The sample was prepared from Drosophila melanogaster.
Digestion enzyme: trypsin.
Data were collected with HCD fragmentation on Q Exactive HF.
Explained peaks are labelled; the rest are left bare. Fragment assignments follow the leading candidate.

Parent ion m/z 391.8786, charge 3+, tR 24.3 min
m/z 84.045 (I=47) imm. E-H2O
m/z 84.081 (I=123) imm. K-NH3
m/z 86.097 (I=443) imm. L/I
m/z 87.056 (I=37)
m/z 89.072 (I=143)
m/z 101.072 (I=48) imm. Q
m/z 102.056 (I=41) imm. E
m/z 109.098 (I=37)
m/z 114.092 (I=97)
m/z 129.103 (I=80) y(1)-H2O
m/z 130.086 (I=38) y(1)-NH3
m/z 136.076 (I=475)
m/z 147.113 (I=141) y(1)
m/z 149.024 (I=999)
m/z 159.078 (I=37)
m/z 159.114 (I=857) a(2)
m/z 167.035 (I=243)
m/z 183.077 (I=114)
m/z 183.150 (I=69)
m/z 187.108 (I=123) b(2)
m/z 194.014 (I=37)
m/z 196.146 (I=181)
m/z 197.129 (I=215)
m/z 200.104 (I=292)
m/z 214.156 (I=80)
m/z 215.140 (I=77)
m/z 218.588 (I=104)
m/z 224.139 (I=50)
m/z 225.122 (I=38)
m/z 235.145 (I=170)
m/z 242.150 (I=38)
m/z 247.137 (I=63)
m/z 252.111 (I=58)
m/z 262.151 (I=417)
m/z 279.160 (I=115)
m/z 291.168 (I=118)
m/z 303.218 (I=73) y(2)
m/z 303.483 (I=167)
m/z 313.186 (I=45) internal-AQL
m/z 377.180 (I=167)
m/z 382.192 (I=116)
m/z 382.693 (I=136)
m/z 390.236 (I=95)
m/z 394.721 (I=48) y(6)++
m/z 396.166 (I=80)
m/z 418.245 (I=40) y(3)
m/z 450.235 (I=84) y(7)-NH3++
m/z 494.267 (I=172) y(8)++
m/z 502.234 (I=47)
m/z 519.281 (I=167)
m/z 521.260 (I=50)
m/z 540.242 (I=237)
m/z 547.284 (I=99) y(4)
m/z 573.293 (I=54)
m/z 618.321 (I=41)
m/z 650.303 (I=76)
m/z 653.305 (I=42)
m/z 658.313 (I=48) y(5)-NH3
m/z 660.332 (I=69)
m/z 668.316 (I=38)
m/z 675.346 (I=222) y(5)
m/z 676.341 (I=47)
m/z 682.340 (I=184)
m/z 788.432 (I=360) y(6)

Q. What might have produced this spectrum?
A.
1. SVAQLQEDRK (99%)

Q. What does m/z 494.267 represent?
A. What appears at m/z 494.267 is y(8)++, namely the last 8 residues (AQLQEDRK), charge 2+.